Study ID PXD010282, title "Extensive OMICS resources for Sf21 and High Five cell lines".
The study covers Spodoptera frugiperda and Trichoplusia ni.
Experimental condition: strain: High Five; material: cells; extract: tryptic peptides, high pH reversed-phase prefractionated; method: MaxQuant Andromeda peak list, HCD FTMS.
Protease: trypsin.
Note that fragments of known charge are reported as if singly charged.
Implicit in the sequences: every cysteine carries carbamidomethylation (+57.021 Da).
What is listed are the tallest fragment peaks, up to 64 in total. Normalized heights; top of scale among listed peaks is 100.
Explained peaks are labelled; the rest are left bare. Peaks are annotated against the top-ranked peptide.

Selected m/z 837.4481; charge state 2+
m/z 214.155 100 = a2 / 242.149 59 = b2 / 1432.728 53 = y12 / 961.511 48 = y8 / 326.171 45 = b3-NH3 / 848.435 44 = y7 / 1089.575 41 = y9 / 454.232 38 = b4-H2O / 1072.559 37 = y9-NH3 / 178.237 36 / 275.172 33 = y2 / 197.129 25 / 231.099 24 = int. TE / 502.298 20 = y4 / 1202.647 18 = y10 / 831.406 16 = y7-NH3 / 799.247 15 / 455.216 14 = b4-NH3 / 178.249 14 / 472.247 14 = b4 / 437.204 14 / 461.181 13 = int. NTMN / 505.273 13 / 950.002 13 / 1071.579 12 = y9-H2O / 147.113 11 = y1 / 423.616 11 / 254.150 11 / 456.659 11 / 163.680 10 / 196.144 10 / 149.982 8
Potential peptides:
* QITEIQLNTMNIQK, 0.99
Mods: none
Bonds covered: 8 of 13
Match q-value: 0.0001
Neutral mass: 1672.882 Da